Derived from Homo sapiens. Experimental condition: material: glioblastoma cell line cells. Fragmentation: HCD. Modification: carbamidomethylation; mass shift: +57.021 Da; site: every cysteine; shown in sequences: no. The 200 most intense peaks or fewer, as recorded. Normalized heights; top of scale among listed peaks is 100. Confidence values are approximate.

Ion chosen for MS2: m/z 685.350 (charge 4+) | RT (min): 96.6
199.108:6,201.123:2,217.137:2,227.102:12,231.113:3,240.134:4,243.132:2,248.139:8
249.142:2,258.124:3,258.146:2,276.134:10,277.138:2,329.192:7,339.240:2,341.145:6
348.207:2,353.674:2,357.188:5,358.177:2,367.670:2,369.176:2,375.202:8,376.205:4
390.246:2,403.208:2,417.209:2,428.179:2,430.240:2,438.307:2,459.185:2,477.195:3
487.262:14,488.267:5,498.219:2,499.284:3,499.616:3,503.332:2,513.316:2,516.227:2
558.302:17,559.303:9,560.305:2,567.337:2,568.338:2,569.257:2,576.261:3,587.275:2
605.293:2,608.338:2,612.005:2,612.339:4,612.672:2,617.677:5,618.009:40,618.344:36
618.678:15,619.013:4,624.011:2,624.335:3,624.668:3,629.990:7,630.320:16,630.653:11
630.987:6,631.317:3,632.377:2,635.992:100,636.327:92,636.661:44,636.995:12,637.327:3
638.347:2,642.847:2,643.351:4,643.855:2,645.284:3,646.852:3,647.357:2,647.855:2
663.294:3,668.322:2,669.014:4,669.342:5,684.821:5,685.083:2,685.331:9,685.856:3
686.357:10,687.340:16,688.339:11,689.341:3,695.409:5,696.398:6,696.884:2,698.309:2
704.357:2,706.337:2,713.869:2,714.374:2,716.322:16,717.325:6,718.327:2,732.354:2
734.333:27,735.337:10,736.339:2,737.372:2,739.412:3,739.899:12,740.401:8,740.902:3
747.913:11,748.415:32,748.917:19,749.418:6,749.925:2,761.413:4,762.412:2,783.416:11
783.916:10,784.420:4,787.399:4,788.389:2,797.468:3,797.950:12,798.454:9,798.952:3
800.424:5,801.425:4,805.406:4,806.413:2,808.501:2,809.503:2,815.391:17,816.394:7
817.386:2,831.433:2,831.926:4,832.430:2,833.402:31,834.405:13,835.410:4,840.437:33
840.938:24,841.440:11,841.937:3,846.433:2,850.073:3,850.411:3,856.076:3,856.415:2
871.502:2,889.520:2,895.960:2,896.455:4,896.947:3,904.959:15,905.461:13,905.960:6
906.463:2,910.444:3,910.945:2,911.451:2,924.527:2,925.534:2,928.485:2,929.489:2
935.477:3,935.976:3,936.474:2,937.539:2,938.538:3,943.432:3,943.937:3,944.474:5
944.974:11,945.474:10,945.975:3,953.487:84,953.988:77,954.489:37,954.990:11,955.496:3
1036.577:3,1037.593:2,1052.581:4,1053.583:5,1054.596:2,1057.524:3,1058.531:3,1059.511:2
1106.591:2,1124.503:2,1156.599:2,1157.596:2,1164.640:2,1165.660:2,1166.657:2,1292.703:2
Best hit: EKEEFAVPENSSVQQFKEEISKR
Probability: 0.99
PTMs: none
Formula: C119H188N32O42
Monoisotopic mass: 2737.3559 Da
Share of listed intensity explained: 61%
Species: Homo sapiens
Stretches of unproven order: E1-K2, S12-V13, S21-R23
Annotated peaks: PE-CO internal (199.11), IS internal (201.12), PE internal (227.10), b2-H2O (240.13), EI internal (243.13), QF-CO internal (248.14), QF-CO internal 13C (249.14), b2 (258.15), QF internal (276.13), QF internal 13C (277.14), PEN internal (341.15), b6²⁺ (367.67), b3-H2O (369.18), y3 (390.25), b7²⁺ (417.21), PENS internal (428.18), EEFA internal (477.20), b4-H2O (498.22), y4 (503.33), b4 (516.23), b10²⁺ (587.28), y5 (632.38), y16³⁺ (635.99), y16³⁺ 13C (636.33), y16³⁺ 13C2 (636.66), y16³⁺ 13C3 (637.00), b5-H2O (645.28), y10²⁺ (646.85), y10²⁺ 13C (647.36), y10²⁺ 13C2 (647.86), b5 (663.29), y17³⁺ (669.01), a6 (706.34), b6-H2O (716.32), b6-H2O 13C (717.33), b6-H2O 13C2 (718.33), b6 (734.33), b6 13C (735.34), b6 13C2 (736.34), y12²⁺ (739.90), y12²⁺ 13C (740.40), y12²⁺ 13C2 (740.90), y6 (761.41), y6 13C (762.41), y13²⁺ (783.42), y13²⁺ 13C (783.92), y13²⁺ 13C2 (784.42), a7 (805.41), a7 13C (806.41), b7-H2O (815.39), b7-H2O 13C (816.39), y14-H2O²⁺ (831.43), y14-NH3²⁺ (831.93), y14-NH3²⁺ 13C (832.43), b7 (833.40), b7 13C (834.41), b7 13C2 (835.41), y14²⁺ (840.44), y14²⁺ 13C (840.94), y14²⁺ 13C2 (841.44), y14²⁺ 13C3 (841.94), y7-H2O (871.50), y7 (889.52), y15-H2O²⁺ (895.96), y15-NH3²⁺ (896.46), y15²⁺ (904.96), y15²⁺ 13C (905.46), y15²⁺ 13C2 (905.96), y15²⁺ 13C3 (906.46), y16-H2O²⁺ (944.47), y16-NH3²⁺ (944.97), y16-NH3²⁺ 13C (945.47), y16-NH3²⁺ 13C2 (945.98), y16²⁺ (953.49), y16²⁺ 13C (953.99), y16²⁺ 13C2 (954.49), y16²⁺ 13C3 (954.99), y8 (1036.58), b9 (1059.51), y9 (1164.64), y10 (1292.70)